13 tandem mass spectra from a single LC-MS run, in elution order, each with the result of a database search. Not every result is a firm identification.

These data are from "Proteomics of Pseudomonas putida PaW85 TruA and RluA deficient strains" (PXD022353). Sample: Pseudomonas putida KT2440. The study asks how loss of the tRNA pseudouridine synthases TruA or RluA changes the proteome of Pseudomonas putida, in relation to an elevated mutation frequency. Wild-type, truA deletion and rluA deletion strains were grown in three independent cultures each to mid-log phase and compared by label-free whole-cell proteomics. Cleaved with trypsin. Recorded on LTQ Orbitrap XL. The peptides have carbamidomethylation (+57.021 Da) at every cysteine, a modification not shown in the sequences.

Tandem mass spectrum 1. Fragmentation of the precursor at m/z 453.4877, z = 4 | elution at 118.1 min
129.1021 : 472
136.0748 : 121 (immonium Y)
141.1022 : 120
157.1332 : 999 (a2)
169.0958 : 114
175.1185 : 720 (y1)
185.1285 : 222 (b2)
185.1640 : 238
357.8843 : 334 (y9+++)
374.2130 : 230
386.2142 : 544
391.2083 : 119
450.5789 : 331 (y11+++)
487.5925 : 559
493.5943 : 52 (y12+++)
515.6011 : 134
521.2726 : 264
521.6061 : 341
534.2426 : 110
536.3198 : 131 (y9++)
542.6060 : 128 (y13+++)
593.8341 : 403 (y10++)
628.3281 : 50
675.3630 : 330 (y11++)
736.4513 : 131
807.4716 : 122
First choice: ALM[+15.9949]EYDETLRGALRR as its M+1 isotope
Est. probability: 90%
Mods: oxidation on M3
Elemental formula: C76H128N24O25S
Calculated monoisotopic mass: 1808.9203 Da
From protein: Small ribosomal subunit protein uS9 (rpsI, Q88N96)

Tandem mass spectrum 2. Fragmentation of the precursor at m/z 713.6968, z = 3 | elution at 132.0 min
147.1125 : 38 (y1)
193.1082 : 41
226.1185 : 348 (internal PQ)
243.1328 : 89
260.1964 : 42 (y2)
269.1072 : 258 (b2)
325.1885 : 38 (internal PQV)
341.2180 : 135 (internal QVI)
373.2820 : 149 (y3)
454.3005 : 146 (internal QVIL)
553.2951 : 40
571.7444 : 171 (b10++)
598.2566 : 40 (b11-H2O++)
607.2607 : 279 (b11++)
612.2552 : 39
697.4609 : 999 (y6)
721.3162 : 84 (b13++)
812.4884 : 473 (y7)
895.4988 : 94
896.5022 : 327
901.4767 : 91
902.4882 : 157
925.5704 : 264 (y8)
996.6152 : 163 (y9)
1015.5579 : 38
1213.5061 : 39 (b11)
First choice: HMLKDDDTGEAIDPQVILK as its M+1 isotope
Est. probability: 75%
Not ruled out: HMLKDDESGEAIDPQVILK as its M+1 isotope 15%
More than one peptide fits the precursor and some of the fragments.

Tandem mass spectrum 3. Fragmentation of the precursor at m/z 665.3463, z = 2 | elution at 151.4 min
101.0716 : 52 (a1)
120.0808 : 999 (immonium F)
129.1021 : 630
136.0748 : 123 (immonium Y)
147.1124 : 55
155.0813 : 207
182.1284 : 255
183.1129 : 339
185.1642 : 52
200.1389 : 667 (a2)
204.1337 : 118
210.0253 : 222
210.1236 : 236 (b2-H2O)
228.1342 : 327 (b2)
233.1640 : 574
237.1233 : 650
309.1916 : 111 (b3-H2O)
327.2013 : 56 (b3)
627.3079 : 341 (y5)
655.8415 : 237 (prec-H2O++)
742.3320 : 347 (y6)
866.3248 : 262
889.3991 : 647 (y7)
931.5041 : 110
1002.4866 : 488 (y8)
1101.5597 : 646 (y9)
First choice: QVVLFDYTTSR as its M+1 isotope
Est. probability: 99%
Mods: none
Elemental formula: C60H93N15O19
Calculated monoisotopic mass: 1327.6772 Da

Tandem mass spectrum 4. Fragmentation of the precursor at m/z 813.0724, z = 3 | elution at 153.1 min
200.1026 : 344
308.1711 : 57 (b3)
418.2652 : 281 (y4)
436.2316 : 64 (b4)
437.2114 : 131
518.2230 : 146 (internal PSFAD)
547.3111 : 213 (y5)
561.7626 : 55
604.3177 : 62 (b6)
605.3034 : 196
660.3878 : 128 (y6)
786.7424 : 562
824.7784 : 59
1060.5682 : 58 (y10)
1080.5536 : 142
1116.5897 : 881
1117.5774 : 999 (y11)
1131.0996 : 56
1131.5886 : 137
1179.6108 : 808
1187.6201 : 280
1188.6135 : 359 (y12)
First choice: GIHQPAPSFADQAGGN[+0.9840]DLLETGIK
Est. probability: 45%
Not ruled out: GIHQ[+0.9840]PAPSFADQAGGNDLLETGIK 30%
Too few site-determining ions to place the modification firmly.

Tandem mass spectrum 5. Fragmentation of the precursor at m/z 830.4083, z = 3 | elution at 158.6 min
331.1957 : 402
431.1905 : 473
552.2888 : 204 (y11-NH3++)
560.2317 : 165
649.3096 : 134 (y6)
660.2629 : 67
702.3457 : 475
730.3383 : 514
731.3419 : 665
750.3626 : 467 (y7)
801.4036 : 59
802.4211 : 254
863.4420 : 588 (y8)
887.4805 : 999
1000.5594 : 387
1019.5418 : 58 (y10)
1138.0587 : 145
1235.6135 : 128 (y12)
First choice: YNESSTLSGTVLDTGVITTDGTQK as its M+2 isotope
Est. probability: 55%

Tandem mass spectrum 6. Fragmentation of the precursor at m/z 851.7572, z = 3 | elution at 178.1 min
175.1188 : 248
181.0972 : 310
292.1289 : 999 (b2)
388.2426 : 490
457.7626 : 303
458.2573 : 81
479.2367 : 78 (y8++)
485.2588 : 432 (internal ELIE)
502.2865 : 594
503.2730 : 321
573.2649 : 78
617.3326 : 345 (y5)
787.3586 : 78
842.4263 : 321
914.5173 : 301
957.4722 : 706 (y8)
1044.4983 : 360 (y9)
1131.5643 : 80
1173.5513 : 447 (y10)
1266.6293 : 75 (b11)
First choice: YQLGSEFKAELIESPDQPEMLK as its M+1 isotope
Est. probability: 90%
Mods: none
Elemental formula: C114H178N26O38S
Calculated monoisotopic mass: 2551.2516 Da
From protein: Sulfatase N-terminal domain-containing protein (PP_1838, Q88LT9)

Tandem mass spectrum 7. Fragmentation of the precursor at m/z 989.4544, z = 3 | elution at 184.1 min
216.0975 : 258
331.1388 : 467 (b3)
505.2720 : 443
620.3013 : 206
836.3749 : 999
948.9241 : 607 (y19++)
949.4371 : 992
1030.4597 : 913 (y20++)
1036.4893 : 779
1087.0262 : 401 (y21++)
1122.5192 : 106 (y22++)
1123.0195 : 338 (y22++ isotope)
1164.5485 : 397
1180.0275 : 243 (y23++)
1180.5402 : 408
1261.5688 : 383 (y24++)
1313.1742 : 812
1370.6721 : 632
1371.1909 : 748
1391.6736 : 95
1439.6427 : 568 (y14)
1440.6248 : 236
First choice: WGSLYDALYGTDAISDEGGAEKGQGYNK as its M+1 isotope
Est. probability: 75%
Not ruled out: WGSLYDALYGTDAISEEGGADKGQGYNK as its M+1 isotope 10%
More than one peptide fits the precursor and some of the fragments.

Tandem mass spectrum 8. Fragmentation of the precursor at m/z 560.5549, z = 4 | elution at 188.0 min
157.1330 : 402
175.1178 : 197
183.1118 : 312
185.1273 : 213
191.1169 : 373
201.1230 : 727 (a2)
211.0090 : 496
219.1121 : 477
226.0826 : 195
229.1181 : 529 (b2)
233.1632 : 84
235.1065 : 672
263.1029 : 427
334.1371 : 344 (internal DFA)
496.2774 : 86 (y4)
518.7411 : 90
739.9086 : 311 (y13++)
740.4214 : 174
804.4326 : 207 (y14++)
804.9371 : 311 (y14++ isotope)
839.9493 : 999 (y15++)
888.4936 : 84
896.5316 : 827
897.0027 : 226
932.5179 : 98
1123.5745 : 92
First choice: LDFALAELNKGVDKIDFTTK as its M+1 isotope
Est. probability: 65%
Not ruled out: LDFAIAELNKGVDKIDFTTK as its M+1 isotope 25%
Leucine and isoleucine cannot be told apart here.

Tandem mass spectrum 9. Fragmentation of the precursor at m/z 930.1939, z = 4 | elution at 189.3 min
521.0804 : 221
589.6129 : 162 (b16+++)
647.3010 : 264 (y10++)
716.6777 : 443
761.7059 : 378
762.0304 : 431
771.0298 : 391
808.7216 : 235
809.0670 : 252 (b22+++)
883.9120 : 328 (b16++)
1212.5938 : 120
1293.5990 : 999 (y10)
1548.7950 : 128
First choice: RGVRPDMVTDQTSAHDPLN[+0.9840]GYLPAGWTWEQYR
Est. probability: 30%
Not ruled out: RGVRPDMVTDQTSAHDPLNGYLPAGWTWEQYR as its M+1 isotope 30%
Either deamidation, or the instrument picked a heavier isotope.

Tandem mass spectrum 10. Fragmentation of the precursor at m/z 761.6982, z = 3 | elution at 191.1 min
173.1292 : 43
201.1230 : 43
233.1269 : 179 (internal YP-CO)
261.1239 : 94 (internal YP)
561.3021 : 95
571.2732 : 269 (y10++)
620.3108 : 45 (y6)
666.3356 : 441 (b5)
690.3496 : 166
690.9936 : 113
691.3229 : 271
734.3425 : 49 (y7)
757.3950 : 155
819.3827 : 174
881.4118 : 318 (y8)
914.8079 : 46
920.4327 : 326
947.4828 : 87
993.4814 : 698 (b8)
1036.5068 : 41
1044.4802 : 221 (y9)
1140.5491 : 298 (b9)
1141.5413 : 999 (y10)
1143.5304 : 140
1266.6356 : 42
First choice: FRQAYPTEFPYFNGMGLDK as its M+2 isotope
Est. probability: 90%
Mods: none
Elemental formula: C107H149N25O29S
Calculated monoisotopic mass: 2280.0674 Da
From protein: Dipeptide ABC transporter-periplasmic binding protein (dppA-II, Q88PG6)

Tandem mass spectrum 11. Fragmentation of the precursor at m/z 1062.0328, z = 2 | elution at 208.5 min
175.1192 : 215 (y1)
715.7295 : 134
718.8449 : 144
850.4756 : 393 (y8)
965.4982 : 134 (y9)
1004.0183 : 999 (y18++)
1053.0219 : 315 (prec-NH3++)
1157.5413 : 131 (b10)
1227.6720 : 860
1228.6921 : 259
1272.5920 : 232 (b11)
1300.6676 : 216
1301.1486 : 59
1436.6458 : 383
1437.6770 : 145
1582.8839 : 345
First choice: DVRGEWVSLDDSYAAVLAR as its M+1 isotope
Est. probability: 60%

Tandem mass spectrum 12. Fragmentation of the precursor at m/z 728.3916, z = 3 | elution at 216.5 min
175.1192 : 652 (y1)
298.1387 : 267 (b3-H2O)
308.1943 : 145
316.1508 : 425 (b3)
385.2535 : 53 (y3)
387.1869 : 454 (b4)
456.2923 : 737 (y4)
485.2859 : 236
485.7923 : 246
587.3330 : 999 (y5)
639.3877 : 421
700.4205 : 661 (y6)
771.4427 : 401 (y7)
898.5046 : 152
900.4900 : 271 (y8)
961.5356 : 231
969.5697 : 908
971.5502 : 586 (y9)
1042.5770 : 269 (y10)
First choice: DSLAVEGPEKIAAEALMAPIR as its M+2 isotope
Est. probability: 70%
Not ruled out: DSLAIDGPEKIAAEALMAPIR as its M+2 isotope 30%
More than one peptide fits the precursor and some of the fragments.

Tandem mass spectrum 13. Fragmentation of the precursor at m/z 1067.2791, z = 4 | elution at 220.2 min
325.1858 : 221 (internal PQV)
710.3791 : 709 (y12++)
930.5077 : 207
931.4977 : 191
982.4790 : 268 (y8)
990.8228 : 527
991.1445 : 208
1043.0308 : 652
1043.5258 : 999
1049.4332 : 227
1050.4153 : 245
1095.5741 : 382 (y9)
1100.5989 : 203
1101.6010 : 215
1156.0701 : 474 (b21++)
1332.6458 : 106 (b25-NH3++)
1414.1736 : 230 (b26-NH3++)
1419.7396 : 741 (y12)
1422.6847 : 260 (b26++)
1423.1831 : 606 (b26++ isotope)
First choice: ELTEAGLHVVALERGPMQDTYPEGSYPQVIDELTYSVR as its M+3 isotope
Est. probability: 60%